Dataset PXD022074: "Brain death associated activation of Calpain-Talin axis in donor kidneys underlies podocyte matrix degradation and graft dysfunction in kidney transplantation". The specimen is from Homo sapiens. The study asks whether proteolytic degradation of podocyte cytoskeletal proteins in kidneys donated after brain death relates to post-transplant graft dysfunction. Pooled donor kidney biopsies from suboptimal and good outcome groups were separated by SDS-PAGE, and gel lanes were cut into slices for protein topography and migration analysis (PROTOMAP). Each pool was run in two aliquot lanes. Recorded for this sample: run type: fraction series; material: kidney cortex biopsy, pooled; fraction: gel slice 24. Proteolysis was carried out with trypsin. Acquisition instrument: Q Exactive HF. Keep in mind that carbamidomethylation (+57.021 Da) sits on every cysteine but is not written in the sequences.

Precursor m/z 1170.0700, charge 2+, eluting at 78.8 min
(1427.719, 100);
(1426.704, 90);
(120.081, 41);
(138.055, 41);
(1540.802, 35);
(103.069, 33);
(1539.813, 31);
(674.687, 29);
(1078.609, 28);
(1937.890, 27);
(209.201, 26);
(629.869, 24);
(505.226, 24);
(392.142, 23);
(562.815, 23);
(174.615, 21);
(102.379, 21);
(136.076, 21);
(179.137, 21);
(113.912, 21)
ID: MDFELYLGYEYVTALQN(+0.98)LR (very low); alternatively MDFELYLGYEYVTALQ(+0.98)NLR (very low)
The fragments leave the site open.
Annotated peaks (first sequence):
(1427.719, 100) <y12>;
(1426.704, 90) <?>;
(120.081, 41) <imm F>;
(138.055, 41) <?>;
(1540.802, 35) <y13>;
(103.069, 33) <?>;
(1539.813, 31) <?>;
(674.687, 29) <?>;
(1078.609, 28) <y9>;
(1937.890, 27) <?>;
(209.201, 26) <?>;
(629.869, 24) <?>;
(505.226, 24) <DFEL internal>;
(392.142, 23) <DFE internal>;
(562.815, 23) <?>;
(174.615, 21) <?>;
(102.379, 21) <?>;
(136.076, 21) <imm Y>;
(179.137, 21) <?>;
(113.912, 21) <?>